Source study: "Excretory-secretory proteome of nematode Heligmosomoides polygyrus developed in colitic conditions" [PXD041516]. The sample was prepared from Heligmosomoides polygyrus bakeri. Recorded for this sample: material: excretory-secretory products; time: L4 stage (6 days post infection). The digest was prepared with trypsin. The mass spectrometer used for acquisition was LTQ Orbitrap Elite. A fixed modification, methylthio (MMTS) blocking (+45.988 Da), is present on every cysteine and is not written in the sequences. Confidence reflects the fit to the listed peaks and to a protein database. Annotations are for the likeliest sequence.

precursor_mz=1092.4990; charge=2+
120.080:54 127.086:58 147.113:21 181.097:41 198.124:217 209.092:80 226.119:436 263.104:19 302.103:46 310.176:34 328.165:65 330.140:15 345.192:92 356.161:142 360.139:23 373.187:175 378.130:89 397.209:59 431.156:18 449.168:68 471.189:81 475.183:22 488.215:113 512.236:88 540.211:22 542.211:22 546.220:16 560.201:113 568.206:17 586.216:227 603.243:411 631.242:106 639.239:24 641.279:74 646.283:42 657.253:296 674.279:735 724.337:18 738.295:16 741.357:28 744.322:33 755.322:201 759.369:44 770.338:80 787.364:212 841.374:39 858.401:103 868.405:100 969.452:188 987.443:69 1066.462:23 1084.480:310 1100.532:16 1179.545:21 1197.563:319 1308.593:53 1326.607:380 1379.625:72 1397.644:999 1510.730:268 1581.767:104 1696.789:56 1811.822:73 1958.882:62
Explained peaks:
| m/z | ion |
|---|---|
| 1397.644 | y12+ |
| 674.279 | b6+ |
| 226.119 | b2+ |
| 603.243 | b5+ |
| 1326.607 | y11+ |
| 1197.563 | y10+ |
| 1084.480 | y9+ |
| 657.253 | b6-NH3+ |
| 1510.730 | y13+ |
| 586.216 | b5-NH3+ |
| 198.124 | a2+ |
| 787.364 | b7+ |
| 755.322 | y6+ |
| 969.452 | y8+ |
| 373.187 | b3+ |
| 356.161 | b3-NH3+ |
| 488.215 | b4+ |
| 1581.767 | y14+ |
| 858.401 | b8+ |
| 868.405 | y7+ |
| 345.192 | a3+ |
| 378.130 | int(FDD) |
| 512.236 | y4+ |
| 471.189 | b4-NH3+ |
| 770.338 | b7-NH3+ |
| 209.092 | b2-NH3+ |
| 641.279 | y5+ |
| 1811.822 | y16+ |
| 1379.625 | y12-H2O+ |
| 987.443 | b9+ |
| 449.168 | int(AFDD) |
| 1958.882 | y17+ |
| 397.209 | y3+ |
| 127.086 | a1+ |
| 1696.789 | y15+ |
| 120.080 | F immonium |
| 1308.593 | y11-H2O+ |
| 759.369 | a7+ |
| 646.283 | a6+ |
| 841.374 | b8-NH3+ |
| 310.176 | y2+ |
| 1066.462 | y9-H2O+ |
| 147.113 | y1+ |
| 1179.545 | y10-H2O+ |
| 263.104 | int(FD) |
| 738.295 | y6-NH3+ |
| 1100.532 | b10+ |
Match: [Delta:H(2)C(2)]-QAFDDAIAELDTLNEDSYK
Assignment confidence: 80%
Close rivals: something else, probability 20%